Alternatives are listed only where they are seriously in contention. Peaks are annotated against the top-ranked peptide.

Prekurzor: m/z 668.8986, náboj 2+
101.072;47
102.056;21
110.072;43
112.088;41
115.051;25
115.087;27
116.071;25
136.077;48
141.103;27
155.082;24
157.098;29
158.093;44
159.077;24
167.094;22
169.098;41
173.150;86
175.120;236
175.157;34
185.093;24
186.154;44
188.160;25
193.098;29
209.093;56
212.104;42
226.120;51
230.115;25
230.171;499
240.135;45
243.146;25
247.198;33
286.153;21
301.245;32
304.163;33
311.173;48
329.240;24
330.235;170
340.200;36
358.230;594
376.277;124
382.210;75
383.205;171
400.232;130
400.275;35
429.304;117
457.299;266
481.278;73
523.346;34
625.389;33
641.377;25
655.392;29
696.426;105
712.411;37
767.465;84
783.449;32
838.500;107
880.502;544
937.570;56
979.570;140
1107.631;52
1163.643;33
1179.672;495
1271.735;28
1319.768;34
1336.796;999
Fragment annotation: 175.12 -> y1, 400.23 -> y4, 641.38 -> y7, 712.41 -> y8, 783.45 -> y9, 880.50 -> y10, 979.57 -> y11, 358.23 -> b1, 457.30 -> b2, 625.39 -> b4, 696.43 -> b5, 767.47 -> b6, 838.50 -> b7, 937.57 -> b8, 158.09 -> y1-NH3, 286.15 -> y3-NH3, 383.21 -> y4-NH3, 330.24 -> a1, 429.30 -> a2, 1336.80 -> prec, 141.10 -> int(PA-CO), 155.08 -> int(PG), 169.10 -> int(PA), 226.12 -> int(PGA), 240.14 -> int(PAA), 311.17 -> int(PAAA), 382.21 -> int(PAAAA), 481.28 -> int(PAAAAV), 101.07 -> imm Q, 112.09 -> imm R-NH3, 230.17 -> intact tag
Top hit: (tmt)-QVPAAAAVPGAR
Probability: 99%
Alternatives: n/a
Share of listed intensity explained: 74%; Bonds covered: 9 of 11; Taxon: Cupriavidus necator; Neutral mass: 1335.783 Da; Order taken from the database: P9-A11

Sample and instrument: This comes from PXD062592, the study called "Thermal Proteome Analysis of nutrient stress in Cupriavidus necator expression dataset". Material from Cupriavidus necator H16 was analysed. Protein cleavage by trypsin. MS used: Q Exactive. Where isotope peaks gave a fragment's charge, it was converted to its singly charged m/z.